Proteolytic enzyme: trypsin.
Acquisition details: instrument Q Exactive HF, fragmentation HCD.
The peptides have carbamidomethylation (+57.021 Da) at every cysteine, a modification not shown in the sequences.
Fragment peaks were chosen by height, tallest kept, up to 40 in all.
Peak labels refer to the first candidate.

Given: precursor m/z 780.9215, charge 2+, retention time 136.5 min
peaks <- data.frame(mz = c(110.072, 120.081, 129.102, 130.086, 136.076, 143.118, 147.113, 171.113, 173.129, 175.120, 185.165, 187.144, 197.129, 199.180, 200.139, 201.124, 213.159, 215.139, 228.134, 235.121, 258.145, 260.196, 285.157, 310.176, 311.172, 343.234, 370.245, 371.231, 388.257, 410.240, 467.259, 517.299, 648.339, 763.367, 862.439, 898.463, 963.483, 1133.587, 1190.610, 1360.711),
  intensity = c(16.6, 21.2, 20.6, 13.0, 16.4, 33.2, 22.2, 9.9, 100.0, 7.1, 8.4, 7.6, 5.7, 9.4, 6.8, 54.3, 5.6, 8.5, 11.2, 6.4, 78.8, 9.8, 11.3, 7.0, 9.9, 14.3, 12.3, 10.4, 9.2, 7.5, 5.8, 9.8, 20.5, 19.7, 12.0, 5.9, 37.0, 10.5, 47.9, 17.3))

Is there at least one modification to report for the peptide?
No reportable modification.

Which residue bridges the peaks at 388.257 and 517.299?
Between the peaks lies a gap of 129.042, matching glutamate (E), for which the residue mass is 129.043.

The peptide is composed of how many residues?
Number of residues: 15.

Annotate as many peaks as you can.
{"y1-H2O": 129.102, "y1-NH3": 130.086, "internal GI-CO": 143.118, "y1": 147.113, "internal GI": 171.113, "a2": 173.129, "internal IT-CO": 187.144, "internal IT-H2O": 197.129, "b2": 201.124, "internal IT": 215.139, "internal GIG": 228.134, "b3": 258.145, "y2": 260.196, "internal GIGG": 285.157, "a4": 343.234, "y3-H2O": 370.245, "b4": 371.231, "y3": 388.257, "b5-H2O": 410.240, "b6-H2O": 467.259, "y4": 517.299, "y5": 648.339, "y6": 763.367, "y7": 862.439, "y8": 963.483, "y10": 1133.587, "y11": 1190.610, "y13": 1360.711}

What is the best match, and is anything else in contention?
TVGIGGITVDMEQIK [firm, 99%]

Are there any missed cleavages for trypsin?
Count: 0.

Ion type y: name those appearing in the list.
y1, y2, y3, y4, y5, y6, y7, y8, y10, y11 and y13.

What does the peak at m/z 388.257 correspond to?
m/z: 388.257 | Ion: y3 | Description: the last 3 residues (QIK), charge 1+